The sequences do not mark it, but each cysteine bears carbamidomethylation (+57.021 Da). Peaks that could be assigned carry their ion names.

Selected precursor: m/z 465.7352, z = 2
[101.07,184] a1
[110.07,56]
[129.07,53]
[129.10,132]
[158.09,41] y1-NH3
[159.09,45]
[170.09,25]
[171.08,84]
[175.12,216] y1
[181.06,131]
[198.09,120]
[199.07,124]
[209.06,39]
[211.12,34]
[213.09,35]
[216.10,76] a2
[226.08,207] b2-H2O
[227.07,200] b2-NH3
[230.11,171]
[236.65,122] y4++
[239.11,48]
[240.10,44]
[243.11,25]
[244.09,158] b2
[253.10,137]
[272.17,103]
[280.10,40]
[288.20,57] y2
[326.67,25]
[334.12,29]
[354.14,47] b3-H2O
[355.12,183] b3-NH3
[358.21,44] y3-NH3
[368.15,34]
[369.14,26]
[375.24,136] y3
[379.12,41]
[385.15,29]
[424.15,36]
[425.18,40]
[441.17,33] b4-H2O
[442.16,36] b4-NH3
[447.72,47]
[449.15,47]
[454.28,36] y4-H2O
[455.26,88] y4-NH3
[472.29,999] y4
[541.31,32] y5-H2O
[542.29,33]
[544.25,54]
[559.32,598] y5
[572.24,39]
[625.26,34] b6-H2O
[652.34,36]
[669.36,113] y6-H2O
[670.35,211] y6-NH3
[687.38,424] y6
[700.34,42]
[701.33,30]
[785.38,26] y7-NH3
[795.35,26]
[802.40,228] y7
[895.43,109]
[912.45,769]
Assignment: QDQSPSLR
How sure: near certain, 99%
Share of listed intensity explained: 61%
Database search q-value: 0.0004

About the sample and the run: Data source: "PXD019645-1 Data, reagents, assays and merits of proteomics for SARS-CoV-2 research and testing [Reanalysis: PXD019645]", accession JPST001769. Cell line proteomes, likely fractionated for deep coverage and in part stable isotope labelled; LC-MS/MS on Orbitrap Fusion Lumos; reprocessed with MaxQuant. Peptides were generated by digestion with trypsin. The spectra were recorded on Orbitrap Fusion Lumos.